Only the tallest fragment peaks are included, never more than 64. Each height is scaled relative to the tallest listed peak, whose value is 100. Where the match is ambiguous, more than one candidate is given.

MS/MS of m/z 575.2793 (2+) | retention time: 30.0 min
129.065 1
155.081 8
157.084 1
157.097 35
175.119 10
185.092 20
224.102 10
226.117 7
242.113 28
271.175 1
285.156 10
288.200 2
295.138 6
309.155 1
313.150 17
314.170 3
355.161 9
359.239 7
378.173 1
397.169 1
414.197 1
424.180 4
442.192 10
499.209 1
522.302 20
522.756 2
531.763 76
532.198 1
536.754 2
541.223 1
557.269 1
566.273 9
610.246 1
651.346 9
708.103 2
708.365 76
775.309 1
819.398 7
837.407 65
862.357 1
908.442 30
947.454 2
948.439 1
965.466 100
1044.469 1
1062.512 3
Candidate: SPGAEGEYALR
Probability correct: 99%
Could also be: none in contention
Chemical formula: C49H76N14O18
Calculated mass: 1148.5462 Da
Precursor error: -1.9 ppm
From protein: Phospholipase A and acyltransferase 5 (PLAAT5, Q96KN8)
Protein positions: 4-14
Species: Homo sapiens
Observed mass: 1148.544 Da
Order not fixed by the main ion series: none
Matched peaks:
129.065 1 internal GA
155.081 8 internal PG
157.084 1 unassigned
157.097 35 a2
175.119 10 y1
185.092 20 b2
224.102 10 b3-H2O
226.117 7 internal PGA
242.113 28 b3
271.175 1 y2-NH3
285.156 10 a4
288.200 2 y2
295.138 6 b4-H2O
309.155 1 unassigned
313.150 17 b4
314.170 3 unassigned
355.161 9 internal PGAE
359.239 7 y3
378.173 1 unassigned
397.169 1 unassigned
414.197 1 a5
424.180 4 b5-H2O
442.192 10 b5
499.209 1 b6
522.302 20 y4
522.756 2 y10-H2O²⁺
531.763 76 y10²⁺
532.198 1 unassigned
536.754 2 unassigned
541.223 1 internal PGAEGE
557.269 1 unassigned
566.273 9 prec-H2O²⁺
610.246 1 b7-H2O
651.346 9 y5
708.103 2 unassigned
708.365 76 y6
775.309 1 unassigned
819.398 7 y7-H2O
837.407 65 y7
862.357 1 b9
908.442 30 y8
947.454 2 y9-H2O
948.439 1 y9-NH3
965.466 100 y9
1044.469 1 unassigned
1062.512 3 y10

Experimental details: The sample was taken from Homo sapiens. Fragmented by HCD.